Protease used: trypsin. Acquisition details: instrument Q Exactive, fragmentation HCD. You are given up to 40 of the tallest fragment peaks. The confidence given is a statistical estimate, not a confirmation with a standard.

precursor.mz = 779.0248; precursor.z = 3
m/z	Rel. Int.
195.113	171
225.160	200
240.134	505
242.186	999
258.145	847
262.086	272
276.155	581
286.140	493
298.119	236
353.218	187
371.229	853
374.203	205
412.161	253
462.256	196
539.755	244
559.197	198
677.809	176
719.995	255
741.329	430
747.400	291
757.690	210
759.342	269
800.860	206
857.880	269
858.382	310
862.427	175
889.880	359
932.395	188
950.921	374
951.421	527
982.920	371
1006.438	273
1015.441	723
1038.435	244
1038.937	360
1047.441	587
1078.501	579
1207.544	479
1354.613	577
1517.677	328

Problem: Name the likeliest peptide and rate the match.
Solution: LKEWNM[+15.9949]YFESEDRESVEK
Chance of being right: 99%
Alternatives: -

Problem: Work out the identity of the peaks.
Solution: 242.186 is b_2; 371.229 is b_3; 258.145 is y_2-H2O; 1015.441 is y_16-CH4SO²⁺; 1047.441 is y_16²⁺; 276.155 is y_2; 1078.501 is y_9; 1354.613 is y_11; 951.421 is y_15-CH4SO²⁺ M+1; 1207.544 is y_10; 741.329 is y_17³⁺; 950.921 is y_15-CH4SO²⁺; 982.920 is y_15²⁺; 1038.937 is y_16-NH3²⁺; 889.880 is y_14²⁺; 1517.677 is y_12; 858.382 is y_14-CH4SO²⁺ M+1; 747.400 is y_6; 262.086 is int. NM[+15.9949]; 759.342 is y_12²⁺; 857.880 is y_14-CH4SO²⁺; 1038.435 is y_16-H2O²⁺; 539.755 is y_9²⁺; 757.690 is precursor-CH4SO³⁺; 374.203 is y_6²⁺; 225.160 is b_2-NH3; 462.256 is y_4; 353.218 is b_3-H2O; 677.809 is y_11²⁺; 862.427 is y_7